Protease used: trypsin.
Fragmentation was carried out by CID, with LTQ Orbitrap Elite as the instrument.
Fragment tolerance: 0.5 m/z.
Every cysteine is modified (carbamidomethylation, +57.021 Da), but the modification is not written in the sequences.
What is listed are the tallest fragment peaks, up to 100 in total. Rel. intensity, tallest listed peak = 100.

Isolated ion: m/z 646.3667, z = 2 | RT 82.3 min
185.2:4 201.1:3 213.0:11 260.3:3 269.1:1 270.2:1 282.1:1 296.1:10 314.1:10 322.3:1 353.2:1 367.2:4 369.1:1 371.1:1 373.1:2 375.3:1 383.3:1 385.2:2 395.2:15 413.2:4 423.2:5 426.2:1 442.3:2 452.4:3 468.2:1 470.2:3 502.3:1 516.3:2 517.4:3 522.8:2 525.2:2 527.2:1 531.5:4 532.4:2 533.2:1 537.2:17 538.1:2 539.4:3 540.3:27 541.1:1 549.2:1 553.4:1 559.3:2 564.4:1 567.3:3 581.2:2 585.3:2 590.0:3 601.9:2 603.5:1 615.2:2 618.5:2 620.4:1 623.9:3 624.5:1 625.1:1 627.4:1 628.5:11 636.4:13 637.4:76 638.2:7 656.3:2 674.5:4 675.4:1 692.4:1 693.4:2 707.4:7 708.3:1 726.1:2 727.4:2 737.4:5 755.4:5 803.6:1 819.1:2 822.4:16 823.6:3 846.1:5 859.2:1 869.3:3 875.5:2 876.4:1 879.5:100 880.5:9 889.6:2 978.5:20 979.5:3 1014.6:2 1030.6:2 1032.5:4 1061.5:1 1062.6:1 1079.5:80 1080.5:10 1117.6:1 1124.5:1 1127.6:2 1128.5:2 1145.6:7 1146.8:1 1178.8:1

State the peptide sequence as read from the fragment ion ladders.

The precursor, m/z 646.3667 with charge state 2+, has neutral mass 1290.719 Da.

y ladder as read from the C-terminus, with water plus a proton (19.018) as the base:
y2 260.3: +241.3 = a mass that would fit K/Q + L/I
y3 423.2: +162.9 = Y
y4 537.2: +114.0 = N
y5 636.4: +99.2 = V
y6 707.4: +71.0 = A
y7 822.4: +115.0 = D
y8 879.5: +57.1 = G
y9 978.5: +99.0 = V
y10 1079.5: +101.0 = T
From: last y ion; to: whole peptide (MH+); difference: 212.2 = a mass that would fit D + P, or L/I + V

b series read N-terminus first; origin at a proton (1.007):
b2 213.0: +212.0 = a mass that would fit D + P, or L/I + V
b3 314.1: +101.1 = T
b4 413.2: +99.1 = V
b5 470.2: +57.0 = G
b6 585.3: +115.1 = D
b8 755.4: +170.1 = a mass that would fit A + V, or G + L/I
b9 869.3: +113.9 = N
b10 1032.5: +163.2 = Y
b11 1145.6: +113.1 = L/I
Last b ion to whole peptide (MH+, less water): 128.1 = K/Q

Sequence with mass gaps: <gap 212.0>TVGDAVNYL(K/Q). Each L may be isoleucine.

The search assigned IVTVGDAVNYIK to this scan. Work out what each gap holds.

IV weighs 212.152, for the gap of 212.0.
Peptide mass: 1290.718 Da (calculated).

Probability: 99%
Peaks accounted for: a2 at 185.2, b2 at 213.0, y2 at 260.3, b3-H2O at 296.1, b3 at 314.1, a4 at 385.2, b4-H2O at 395.2, b4 at 413.2, y3 at 423.2, a5 at 442.3, b5 at 470.2, y4 at 537.2, y4 iso1 at 538.1, y10^2+ at 540.3, b6-H2O at 567.3, b6 at 585.3, y11^2+ at 590.0, y5 at 636.4, precursor-H2O^2+ at 637.4, y6 at 707.4, y6 iso1 at 708.3, b8-H2O at 737.4, b8 at 755.4, y7 at 822.4, y7 iso1 at 823.6, b9 at 869.3, y8 at 879.5, y8 iso1 at 880.5, y9 at 978.5, y9 iso1 at 979.5, b10 at 1032.5, y10 at 1079.5, y10 iso1 at 1080.5, b11-H2O at 1127.6, b11 at 1145.6, b11 iso1 at 1146.8